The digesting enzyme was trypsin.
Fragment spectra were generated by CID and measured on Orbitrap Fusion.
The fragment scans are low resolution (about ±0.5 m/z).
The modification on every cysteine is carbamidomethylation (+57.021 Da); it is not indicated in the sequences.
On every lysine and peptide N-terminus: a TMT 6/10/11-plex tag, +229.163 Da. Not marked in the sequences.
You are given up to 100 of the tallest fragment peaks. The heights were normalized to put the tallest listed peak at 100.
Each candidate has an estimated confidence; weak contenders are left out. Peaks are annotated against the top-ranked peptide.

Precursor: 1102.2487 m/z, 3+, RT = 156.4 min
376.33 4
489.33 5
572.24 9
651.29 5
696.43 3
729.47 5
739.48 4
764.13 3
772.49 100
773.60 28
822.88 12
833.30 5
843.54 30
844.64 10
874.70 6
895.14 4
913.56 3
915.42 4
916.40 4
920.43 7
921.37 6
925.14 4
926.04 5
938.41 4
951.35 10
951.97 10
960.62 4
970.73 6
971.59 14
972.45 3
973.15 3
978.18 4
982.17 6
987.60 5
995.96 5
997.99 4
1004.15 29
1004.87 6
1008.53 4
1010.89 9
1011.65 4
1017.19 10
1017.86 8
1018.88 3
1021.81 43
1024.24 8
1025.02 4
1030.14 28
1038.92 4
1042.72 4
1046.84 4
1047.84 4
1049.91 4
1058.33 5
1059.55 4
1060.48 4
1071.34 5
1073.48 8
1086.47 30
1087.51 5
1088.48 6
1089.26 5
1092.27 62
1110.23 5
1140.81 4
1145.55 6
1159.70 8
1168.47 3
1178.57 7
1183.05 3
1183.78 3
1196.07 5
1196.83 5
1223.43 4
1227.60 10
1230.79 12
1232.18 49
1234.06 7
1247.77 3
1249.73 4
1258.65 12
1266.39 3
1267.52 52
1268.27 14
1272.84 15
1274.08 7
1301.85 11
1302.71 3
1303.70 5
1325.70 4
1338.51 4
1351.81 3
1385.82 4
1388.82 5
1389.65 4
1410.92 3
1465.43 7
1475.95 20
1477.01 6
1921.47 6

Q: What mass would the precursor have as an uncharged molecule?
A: Multiplying (m/z − 1.00728) by 3 gives a neutral mass of 3303.724 Da.

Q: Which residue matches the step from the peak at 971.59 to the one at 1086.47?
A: The gap comes to 114.88. The residue that fits is aspartate (D), residue mass 115.03.

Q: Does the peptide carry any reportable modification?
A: No, none.

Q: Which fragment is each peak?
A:
y1 +K: 376.33
y2 +L: 489.33
y5 +PAD: 772.49
y6 +A: 843.54
y8 +GA: 971.59
y9 +D: 1086.47
y10 +W: 1272.84
y11 +L: 1385.82
y19++: 1073.48
b4: 572.24
b7 +TCS: 920.43
b9 +PA: 1088.48
b10 +A: 1159.70
b11 +A: 1230.79
b12 +A: 1301.85
b13 +S: 1388.82
b14 +S: 1475.95
b18++: 960.62
b19++ +L: 1017.19
b20++ +W: 1110.23
b22++ +DG: 1196.07
b24++ +AA: 1267.52
b28++: 1465.43
y23-H2O++: 1227.60
b18-H2O++: 951.35
y5 isotope: 773.60
y6 isotope: 844.64
y8 isotope: 972.45
y9 isotope: 1087.51
b12 isotope: 1302.71
b13 isotope: 1389.65
b14 isotope: 1477.01

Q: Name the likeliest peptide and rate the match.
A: GSVVTCSPAAAASSPFTVLWDGAAPADLK
ID confidence: very strong, 99%
Other possibilities: -